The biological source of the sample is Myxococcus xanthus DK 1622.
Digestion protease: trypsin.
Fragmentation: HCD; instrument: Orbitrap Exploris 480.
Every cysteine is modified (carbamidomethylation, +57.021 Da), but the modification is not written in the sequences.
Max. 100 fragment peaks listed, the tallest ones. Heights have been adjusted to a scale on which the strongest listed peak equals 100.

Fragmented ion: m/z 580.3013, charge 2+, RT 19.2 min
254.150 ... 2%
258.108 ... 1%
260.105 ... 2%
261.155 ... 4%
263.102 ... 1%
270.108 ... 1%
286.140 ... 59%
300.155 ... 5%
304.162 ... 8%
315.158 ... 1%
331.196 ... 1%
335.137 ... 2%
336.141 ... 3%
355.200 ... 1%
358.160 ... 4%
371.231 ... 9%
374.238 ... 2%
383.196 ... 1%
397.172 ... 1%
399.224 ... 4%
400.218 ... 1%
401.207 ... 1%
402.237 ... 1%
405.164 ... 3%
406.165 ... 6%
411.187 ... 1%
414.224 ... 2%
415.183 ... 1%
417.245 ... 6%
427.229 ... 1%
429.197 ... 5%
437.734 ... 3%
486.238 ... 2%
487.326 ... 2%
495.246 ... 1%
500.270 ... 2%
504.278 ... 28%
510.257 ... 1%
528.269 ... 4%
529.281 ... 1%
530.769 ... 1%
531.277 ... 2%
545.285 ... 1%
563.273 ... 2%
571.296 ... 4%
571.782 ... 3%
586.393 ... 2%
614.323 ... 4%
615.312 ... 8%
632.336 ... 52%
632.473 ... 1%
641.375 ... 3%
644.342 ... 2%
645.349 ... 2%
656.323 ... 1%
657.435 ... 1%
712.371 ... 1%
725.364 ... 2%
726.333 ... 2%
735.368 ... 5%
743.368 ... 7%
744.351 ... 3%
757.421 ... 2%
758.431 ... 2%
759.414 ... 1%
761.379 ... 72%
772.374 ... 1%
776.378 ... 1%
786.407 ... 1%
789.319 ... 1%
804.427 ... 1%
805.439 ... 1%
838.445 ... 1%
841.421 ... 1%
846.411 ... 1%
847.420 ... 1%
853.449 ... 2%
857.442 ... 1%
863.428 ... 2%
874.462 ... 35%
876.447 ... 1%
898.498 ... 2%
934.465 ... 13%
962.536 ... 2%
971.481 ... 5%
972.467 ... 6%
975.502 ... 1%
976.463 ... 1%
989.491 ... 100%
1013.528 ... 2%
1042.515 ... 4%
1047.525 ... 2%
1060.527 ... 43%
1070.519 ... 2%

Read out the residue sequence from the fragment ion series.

For the precursor at m/z 580.3013 in charge state 2+, the neutral mass is 1158.588 Da.

The y series is read from the C-terminus and starts from water plus a proton (19.018):
y2 304.162: +285.144 = a gap that may be E + R, or V + W (this step gives no order)
y3 417.245: +113.083 = L/I
y4 504.278: +87.033 = S
y5 632.336: +128.058 = Q
y6 761.379: +129.043 = E
y7 874.462: +113.083 = L/I
y8 989.491: +115.029 = D
y9 1060.527: +71.036 = A
Mass difference, last y ion to MH+: 99.07 = V

From a start of one proton (1.007), the b ions read from the N-terminal end:
b? 286.140: +285.133 = a gap that may be E + R, or V + W (this step gives no order)
b? 399.224: +113.084 = L/I
b? 528.269: +129.045 = E
b? 656.323: +128.054 = Q

Result: VADLEQSL[285.144], incomplete where a mass is shown. L = Leu or Ile.

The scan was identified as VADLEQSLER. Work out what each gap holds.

285.144 = ER (calculated 285.144)
Total: 1158.588 Da calculated, 1158.588 Da from the precursor.

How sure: high, 99%
Labelled peaks: y2+ (304.16); y3+ (417.25); y4+ (504.28); y5+ (632.34); y6+ (761.38); y7+ (874.46); y7++ (437.73); y8+ (989.49); y8++ (495.25); y9+ (1060.53); y9++ (530.77); b3+ (286.14); b4+ (399.22); b5+ (528.27); b6+ (656.32); y3-NH3+ (400.22); y5-H2O+ (614.32); y5-NH3+ (615.31); y6-NH3+ (744.35); y7-NH3+ (857.44); y8-H2O+ (971.48); y8-NH3+ (972.47); y8-H2O++ (486.24); y9-H2O+ (1042.52); b5-H2O+ (510.26); b7-NH3+ (726.33); a4+ (371.23); a5+ (500.27); precursor-H2O++ (571.30); internal EQ (258.11); internal ADL (300.16); internal DLE (358.16); internal ADLE (429.20)